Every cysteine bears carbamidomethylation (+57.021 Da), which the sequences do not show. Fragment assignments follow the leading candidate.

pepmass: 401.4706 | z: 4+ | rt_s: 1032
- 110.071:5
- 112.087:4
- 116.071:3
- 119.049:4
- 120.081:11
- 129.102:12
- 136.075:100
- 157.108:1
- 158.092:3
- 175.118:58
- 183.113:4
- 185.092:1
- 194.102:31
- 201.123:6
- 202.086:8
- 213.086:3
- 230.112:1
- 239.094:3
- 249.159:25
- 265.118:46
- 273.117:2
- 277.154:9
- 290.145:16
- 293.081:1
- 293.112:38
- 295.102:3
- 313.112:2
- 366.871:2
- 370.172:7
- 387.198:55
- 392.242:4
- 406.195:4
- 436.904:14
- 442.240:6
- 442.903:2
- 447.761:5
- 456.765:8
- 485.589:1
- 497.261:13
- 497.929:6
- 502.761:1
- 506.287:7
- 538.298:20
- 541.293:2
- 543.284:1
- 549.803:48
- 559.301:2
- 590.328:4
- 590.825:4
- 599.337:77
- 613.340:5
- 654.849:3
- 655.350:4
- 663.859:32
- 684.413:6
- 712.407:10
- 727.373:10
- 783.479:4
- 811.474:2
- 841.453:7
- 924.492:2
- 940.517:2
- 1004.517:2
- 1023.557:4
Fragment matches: 136.08 immonium Y, 599.34 y11^2+, 175.12 y1, 387.20 y3, 549.80 y10^2+, 265.12 int(YE-CO), 293.11 int(YE), 663.86 y12^2+, 194.10 y3^2+, 249.16 a2, 290.15 y2, 497.26 y13^3+, 727.37 y7, 277.15 b2, 506.29 y9^2+, 370.17 y3-NH3, 442.24 y8^2+, 590.83 y11-NH3^2+, 590.33 y11-H2O^2+, 406.20 b3, 655.35 y12-NH3^2+, 112.09 immonium R-NH3, 213.09 int(PD), 654.85 y12-H2O^2+, 158.09 y1-NH3, 442.90 y12^3+, 541.29 y10-NH3^2+, 559.30 b10^2+, 273.12 y2-NH3, 366.87 y10^3+, 157.11 y1-H2O, 543.28 y5, 185.09 int(PS)
Putative IDs:
* IYEVSKRPSGVPDR [99%]
PTMs: none | Monoisotopic mass: 1601.8526 Da | Precursor mass error: +0.5 ppm | Bonds covered: 12 of 13 | Organism: Homo sapiens | Neutral mass: 1601.853 Da

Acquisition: organism=Homo sapiens. Which fragmentation method? HCD.